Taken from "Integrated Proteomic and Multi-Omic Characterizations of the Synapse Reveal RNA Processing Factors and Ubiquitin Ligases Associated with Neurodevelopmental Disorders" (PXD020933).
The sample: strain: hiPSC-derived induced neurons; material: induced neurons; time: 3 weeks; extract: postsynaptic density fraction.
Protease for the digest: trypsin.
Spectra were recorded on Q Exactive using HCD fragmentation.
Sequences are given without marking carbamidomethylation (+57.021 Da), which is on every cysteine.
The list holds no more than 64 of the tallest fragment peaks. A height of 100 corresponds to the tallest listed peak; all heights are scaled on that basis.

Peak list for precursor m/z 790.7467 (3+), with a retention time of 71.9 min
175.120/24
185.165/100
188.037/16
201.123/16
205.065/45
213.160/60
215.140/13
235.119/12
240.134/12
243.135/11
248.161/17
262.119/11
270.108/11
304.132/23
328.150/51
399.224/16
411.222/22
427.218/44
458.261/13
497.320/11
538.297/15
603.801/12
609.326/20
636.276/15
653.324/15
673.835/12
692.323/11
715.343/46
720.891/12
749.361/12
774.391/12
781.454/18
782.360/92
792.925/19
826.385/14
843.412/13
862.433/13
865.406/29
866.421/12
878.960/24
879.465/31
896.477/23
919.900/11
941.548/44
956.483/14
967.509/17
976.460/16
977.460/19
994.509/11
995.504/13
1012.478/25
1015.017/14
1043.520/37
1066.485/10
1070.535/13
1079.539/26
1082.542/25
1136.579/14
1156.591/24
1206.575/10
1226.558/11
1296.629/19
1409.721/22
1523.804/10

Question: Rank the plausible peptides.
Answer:
  VLENSAPHLLDVDADSGLLYTK | high

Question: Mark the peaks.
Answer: {"185.165": "a2", "213.160": "b2", "248.161": "y2", "411.222": "y3", "781.454": "y7", "878.960": "y16++", "879.465": "y16++ 13C", "896.477": "y8", "967.509": "y9", "1015.017": "y19++", "1070.535": "y20-H2O++", "1079.539": "y20++", "1082.542": "y10", "1296.629": "y12", "1409.721": "y13"}

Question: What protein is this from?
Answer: Protocadherin-17 (PCDH17, O14917, Homo sapiens), residues 66 to 87; the same sequence is also encoded elsewhere (other genes: 1).

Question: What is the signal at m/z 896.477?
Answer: m/z 896.477: y8, the last 8 residues (DSGLLYTK), charge 1+.